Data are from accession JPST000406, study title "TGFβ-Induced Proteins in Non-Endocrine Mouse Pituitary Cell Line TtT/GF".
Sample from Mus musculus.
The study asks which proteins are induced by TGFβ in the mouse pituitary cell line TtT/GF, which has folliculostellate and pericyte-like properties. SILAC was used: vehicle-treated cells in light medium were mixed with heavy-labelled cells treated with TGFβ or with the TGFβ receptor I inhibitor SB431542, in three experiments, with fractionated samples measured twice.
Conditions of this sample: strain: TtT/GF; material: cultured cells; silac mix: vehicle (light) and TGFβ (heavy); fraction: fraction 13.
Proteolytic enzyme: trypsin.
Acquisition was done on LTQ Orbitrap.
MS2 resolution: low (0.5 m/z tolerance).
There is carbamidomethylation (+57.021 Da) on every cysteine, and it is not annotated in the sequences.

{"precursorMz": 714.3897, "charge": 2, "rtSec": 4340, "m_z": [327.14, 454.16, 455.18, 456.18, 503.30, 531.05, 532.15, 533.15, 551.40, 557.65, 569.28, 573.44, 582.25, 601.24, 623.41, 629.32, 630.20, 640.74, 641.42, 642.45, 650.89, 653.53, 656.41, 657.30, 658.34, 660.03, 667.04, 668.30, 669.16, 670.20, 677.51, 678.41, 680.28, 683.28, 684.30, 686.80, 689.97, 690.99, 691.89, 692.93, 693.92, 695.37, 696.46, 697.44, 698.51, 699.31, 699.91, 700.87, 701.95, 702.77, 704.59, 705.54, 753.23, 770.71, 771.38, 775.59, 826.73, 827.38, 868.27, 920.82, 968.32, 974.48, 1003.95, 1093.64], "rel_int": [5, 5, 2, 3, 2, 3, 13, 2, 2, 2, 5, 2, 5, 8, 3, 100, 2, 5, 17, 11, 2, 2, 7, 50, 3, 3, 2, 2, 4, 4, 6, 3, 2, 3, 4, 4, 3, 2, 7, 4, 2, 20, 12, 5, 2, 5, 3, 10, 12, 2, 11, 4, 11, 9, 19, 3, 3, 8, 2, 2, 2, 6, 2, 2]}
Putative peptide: GLPGEFGLPGPAGPR[+6.0201]
Chance of being right: 0.99
Formula: C59[13C]6H100N18O18
Error: -1.1 ppm
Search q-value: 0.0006
Protein match: Collagen alpha-2(I) chain (Col1a2, Q01149)
Observed mass: 1426.765 Da
Interpreted peaks: 503.30 y5; 657.30 y7; 827.38 y9; 974.48 y10; 629.32 y13 2+; 454.16 b5; 601.24 b6; 771.38 b8; 1093.64 b12; 753.23 b8-H2O; 455.18 b5 M+1